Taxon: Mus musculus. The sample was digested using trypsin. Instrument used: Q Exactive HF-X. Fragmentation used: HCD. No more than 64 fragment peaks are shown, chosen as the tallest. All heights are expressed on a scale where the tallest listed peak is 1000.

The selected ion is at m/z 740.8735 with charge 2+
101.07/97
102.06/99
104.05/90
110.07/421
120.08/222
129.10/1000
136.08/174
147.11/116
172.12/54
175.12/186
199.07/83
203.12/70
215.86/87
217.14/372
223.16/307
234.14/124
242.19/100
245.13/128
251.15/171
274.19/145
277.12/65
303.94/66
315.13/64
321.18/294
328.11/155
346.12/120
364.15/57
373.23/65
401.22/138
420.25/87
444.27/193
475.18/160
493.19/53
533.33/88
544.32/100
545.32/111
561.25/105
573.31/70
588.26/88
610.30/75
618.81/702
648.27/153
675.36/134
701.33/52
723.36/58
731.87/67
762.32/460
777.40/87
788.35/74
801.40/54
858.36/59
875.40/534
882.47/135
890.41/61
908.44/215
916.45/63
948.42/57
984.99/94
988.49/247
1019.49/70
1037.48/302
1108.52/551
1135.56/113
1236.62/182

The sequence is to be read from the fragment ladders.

The precursor m/z of 740.8735 at charge 2+ translates to a neutral mass of 1479.732 Da.

Take water plus a proton (19.018) as the start and read the y series from the C-terminus:
y1 147.11: +128.09 = K
y2 234.14: +87.03 = S
y3 321.18: +87.04 = S
y4 420.25: +99.07 = V
y5 533.33: +113.08 = L/I
y7 777.40: +244.07 = a gap (could be D + E, or M(+15.99) + P, in either order)
y8 908.44: +131.04 = M
y9 1037.48: +129.04 = E
y10 1108.52: +71.04 = A
y11 1236.62: +128.10 = K
Interval from the last y ion to the full peptide (MH+): 244.12 = a gap (could be F + P, or L/I + M, in either order)

b ladder (N-terminus first), start = proton (1.007):
b2 245.13: +244.12 = a gap (could be F + P, or L/I + M, in either order)
b3 373.23: +128.10 = K
b4 444.27: +71.04 = A
b5 573.31: +129.04 = E
b 948.42: +375.11 = an unassigned stretch

That gives [244.12]KAEM[244.07]LVSSK; these steps do not settle the rest. I and L are not distinguished.

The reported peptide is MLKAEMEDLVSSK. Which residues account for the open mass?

244.12: ML, 244.125 by calculation
244.07: ED, 244.070 by calculation
The peptide's calculated mass is 1479.731 Da.

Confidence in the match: almost certain, 99%
Explained peaks: 129.10 y1-H2O, 618.81 y11++, 1108.52 y10, 217.14 a2, 1037.48 y9, 321.18 y3, 908.44 y8, 444.27 b4, 1236.62 y11, 675.36 y12++, 245.13 b2, 234.14 y2, 147.11 y1, 102.06 imm. E, 104.05 imm. M, 533.33 y5, 777.40 y7, 420.25 y4, 610.30 y11-NH3++, 573.31 b5, 731.87 parent-H2O++, 373.23 b3, 948.42 b8
Likely co-fragmented peptide: ESEFLLNSC[+57.0215]PER, 2+, precursor 740.84. Ions: 175.12 y1, 346.12 b3, 401.22 y3, 493.19 b4, 561.25 y4, 762.32 y6, 875.40 y7, 988.49 y8, 1135.56 y9